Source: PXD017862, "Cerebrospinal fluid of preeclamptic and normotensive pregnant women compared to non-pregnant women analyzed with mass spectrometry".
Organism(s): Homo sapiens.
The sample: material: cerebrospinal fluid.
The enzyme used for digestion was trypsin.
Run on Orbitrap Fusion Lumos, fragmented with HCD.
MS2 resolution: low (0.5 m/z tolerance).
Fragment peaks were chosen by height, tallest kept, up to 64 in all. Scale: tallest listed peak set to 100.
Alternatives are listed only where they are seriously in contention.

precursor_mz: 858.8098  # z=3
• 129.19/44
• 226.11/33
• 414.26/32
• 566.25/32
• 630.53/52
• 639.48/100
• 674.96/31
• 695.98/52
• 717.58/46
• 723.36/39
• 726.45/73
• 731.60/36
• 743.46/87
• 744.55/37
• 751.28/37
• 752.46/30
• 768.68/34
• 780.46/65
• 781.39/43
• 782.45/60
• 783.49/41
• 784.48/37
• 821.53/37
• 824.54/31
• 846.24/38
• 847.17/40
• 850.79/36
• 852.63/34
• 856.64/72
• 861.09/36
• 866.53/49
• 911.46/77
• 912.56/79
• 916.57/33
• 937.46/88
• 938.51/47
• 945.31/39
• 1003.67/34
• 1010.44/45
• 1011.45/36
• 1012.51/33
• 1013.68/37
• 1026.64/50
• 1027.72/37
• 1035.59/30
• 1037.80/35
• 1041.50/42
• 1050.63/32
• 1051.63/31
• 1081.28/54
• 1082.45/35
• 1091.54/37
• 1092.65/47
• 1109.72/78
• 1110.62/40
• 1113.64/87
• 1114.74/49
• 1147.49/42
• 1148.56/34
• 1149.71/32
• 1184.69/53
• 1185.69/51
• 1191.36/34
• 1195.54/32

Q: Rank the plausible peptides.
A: IYHSHIDAPKDIASGLIGPLIICK
Posterior probability: 99%

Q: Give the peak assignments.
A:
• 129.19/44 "?"
• 226.11/33 "?"
• 414.26/32 "b3"
• 566.25/32 "?"
• 630.53/52 "?"
• 639.48/100 "b11 2+"
• 674.96/31 "?"
• 695.98/52 "b12 2+"
• 717.58/46 "?"
• 723.36/39 "?"
• 726.45/73 "?"
• 731.60/36 "b13 2+"
• 743.46/87 "y7"
• 744.55/37 "y7 isotope"
• 751.28/37 "?"
• 752.46/30 "?"
• 768.68/34 "?"
• 780.46/65 "?"
• 781.39/43 "?"
• 782.45/60 "?"
• 783.49/41 "?"
• 784.48/37 "?"
• 821.53/37 "?"
• 824.54/31 "?"
• 846.24/38 "?"
• 847.17/40 "?"
• 850.79/36 "?"
• 852.63/34 "?"
• 856.64/72 "y8"
• 861.09/36 "?"
• 866.53/49 "?"
• 911.46/77 "?"
• 912.56/79 "y18 2+"
• 916.57/33 "b17 2+"
• 937.46/88 "b8"
• 938.51/47 "b8 isotope"
• 945.31/39 "b18 2+"
• 1003.67/34 "?"
• 1010.44/45 "?"
• 1011.45/36 "?"
• 1012.51/33 "?"
• 1013.68/37 "?"
• 1026.64/50 "y10"
• 1027.72/37 "y10 isotope"
• 1035.59/30 "?"
• 1037.80/35 "y20 2+"
• 1041.50/42 "?"
• 1050.63/32 "?"
• 1051.63/31 "?"
• 1081.28/54 "y21 2+"
• 1082.45/35 "?"
• 1091.54/37 "?"
• 1092.65/47 "?"
• 1109.72/78 "?"
• 1110.62/40 "?"
• 1113.64/87 "y11"
• 1114.74/49 "y11 isotope"
• 1147.49/42 "?"
• 1148.56/34 "?"
• 1149.71/32 "?"
• 1184.69/53 "y12"
• 1185.69/51 "?"
• 1191.36/34 "?"
• 1195.54/32 "?"

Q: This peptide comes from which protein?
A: Ceruloplasmin (CP, P00450), residues 178 to 201.

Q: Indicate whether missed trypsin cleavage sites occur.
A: 1 missed, following K10.

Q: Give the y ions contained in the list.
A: y7, y8, y10, y11, y12, y18, y20 and y21.

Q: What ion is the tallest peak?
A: The identity of the m/z 639.48 peak is b11 2+: the first 11 residues (IYHSHIDAPKD), charge 2+.